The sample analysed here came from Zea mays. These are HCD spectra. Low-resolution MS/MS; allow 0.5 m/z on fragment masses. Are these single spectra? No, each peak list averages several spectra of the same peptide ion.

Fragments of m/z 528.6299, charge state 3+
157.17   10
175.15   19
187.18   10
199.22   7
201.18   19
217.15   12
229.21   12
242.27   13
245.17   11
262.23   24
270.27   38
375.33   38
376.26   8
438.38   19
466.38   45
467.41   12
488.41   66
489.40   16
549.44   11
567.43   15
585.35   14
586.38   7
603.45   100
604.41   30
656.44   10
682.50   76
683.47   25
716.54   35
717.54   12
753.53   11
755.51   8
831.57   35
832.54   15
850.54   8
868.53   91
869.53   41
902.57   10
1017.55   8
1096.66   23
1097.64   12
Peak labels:
- y_1 +R, 175.15
- y_2 +S, 262.23
- y_3 +L, 375.33
- y_4 +L, 488.41
- y_5 +D, 603.45
- y_6 +L, 716.54
- y_7 +D, 831.57
- y_8 +A, 902.57
- y_9 +D, 1017.55
- b_2 +RI, 270.27
- b_4 +PV, 466.38
- b_5 +T, 567.43
- b_6 +D, 682.50
- b_7 +A, 753.53
- b_8 +D, 868.53
- b_10 +LD, 1096.66
- y_1-H2O, 157.17
- y_2-NH3, 245.17
- y_5-H2O, 585.35
- b_8-H2O, 850.54
- a_2, 242.27
- a_4, 438.38
- y_3 13C, 376.26
- b_4 13C, 467.41
- y_4 13C, 489.40
- y_5 13C, 604.41
- b_6 13C, 683.47
- y_6 13C, 717.54
- y_7 13C, 832.54
- b_8 13C, 869.53
- b_10 13C, 1097.64
Possible identities: {"RIPVTDADLDLLSR": "firm"}
Molecular formula: C68H118N20O23
Residues the ladder does not order: R1-I2, P3-V4